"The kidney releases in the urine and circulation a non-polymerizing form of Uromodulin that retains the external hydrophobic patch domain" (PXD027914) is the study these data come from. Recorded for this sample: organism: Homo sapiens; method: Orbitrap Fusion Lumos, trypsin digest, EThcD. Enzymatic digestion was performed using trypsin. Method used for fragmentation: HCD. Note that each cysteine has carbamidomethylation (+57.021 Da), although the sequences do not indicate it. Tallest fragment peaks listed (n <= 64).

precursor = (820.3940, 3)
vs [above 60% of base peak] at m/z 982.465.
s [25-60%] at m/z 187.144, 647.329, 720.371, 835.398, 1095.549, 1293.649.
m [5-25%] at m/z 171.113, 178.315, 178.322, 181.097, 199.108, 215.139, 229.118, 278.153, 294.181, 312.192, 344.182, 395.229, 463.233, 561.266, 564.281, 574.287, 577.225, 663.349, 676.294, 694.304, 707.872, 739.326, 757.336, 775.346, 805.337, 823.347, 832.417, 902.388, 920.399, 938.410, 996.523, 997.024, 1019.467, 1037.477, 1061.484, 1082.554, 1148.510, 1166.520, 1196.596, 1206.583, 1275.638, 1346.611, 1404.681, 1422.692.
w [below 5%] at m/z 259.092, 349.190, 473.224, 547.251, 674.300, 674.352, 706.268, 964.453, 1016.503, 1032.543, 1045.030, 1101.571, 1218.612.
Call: TLEESGGTYVEPTIFDGVTNAMK (confidence 0.99)
Formula: C107H167N25O39S
Monoisotopic mass: 2458.1574 Da
Mass error: +1.1 ppm
Bond coverage: 18 of 22
Residues the ladder does not order: T1-L2, S5-G7, M22-K23
Peak annotations: {"y9": 982.465, "y12": 1293.649, "y8": 835.398, "y7": 720.371, "a2": 187.144, "y12^2+": 647.329, "y10": 1095.549, "b9-H2O": 920.399, "y5": 564.281, "b2": 215.139, "b8-H2O": 757.336, "PT-H2O internal": 181.097, "y11": 1196.596, "b9": 938.410, "y12-H2O": 1275.638, "b11": 1166.520, "PT internal": 199.108, "b8": 775.346, "b10": 1037.477, "b10-H2O": 1019.467, "b11-H2O": 1148.510, "y13": 1422.692, "PT-CO internal": 171.113, "PTI-H2O internal": 294.181, "y4": 463.233, "y13-H2O": 1404.681, "PTIFD internal": 574.287, "y2": 278.153, "y6": 663.349, "VE internal": 229.118, "PTI internal": 312.192, "b13-H2O": 1346.611, "b3": 344.182, "y3": 349.190, "b4": 473.224, "y5-NH3": 547.251, "EE internal": 259.092, "y9-H2O": 964.453, "b7": 674.300}